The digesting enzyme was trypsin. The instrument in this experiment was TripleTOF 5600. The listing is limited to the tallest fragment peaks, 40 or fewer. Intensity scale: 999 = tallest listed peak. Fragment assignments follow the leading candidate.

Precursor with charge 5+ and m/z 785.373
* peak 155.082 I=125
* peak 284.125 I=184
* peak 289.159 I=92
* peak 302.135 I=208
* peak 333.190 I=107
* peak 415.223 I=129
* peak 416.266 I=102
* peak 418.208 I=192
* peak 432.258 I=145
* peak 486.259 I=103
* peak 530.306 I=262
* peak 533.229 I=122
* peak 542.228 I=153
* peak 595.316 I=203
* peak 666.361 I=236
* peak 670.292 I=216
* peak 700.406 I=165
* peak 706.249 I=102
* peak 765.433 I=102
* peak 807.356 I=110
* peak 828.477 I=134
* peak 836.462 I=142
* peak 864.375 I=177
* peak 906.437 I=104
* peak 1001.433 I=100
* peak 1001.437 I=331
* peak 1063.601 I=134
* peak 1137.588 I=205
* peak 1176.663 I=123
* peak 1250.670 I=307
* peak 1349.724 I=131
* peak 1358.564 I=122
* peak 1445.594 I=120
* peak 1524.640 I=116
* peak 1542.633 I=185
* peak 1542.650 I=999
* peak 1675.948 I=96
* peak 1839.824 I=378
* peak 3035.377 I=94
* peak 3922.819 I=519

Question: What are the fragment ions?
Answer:
289.159 y3 +GGR
418.208 y4 +E
533.229 y5 +D
670.292 y6 +H
807.356 y7 +H
864.375 y8 +G
1001.433 y9 +H
1358.564 y14
1445.594 y15 +S
1542.650 y16 +P
1839.824 y19 +PSI
302.135 b3 +ATE
415.223 b4 +I
486.259 b5 +A
1137.588 b12
1250.670 b13 +I
1349.724 b14 +V
1675.948 b17 +QVV
1524.640 y16-H2O
155.082 b2-H2O
284.125 b3-H2O
666.361 b14-H2O(2+)
3922.819 prec

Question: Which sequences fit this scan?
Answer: ATEIAIVTHGSGIVQVVC[Glutathione]PSIPSGAGGDHGHHDEGGR (0.85)

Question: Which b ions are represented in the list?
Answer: b3, b4, b5, b12, b13, b14 and b17.

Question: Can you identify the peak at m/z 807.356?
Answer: The signal at m/z 807.356 corresponds to y7, namely the last 7 residues (HHDEGGR), charge 1+.

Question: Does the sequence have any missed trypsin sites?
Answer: There are none.

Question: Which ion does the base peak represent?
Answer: m/z 1542.650 is y16: the last 16 residues (PSGAGGDHGHHDEGGR), charge 1+.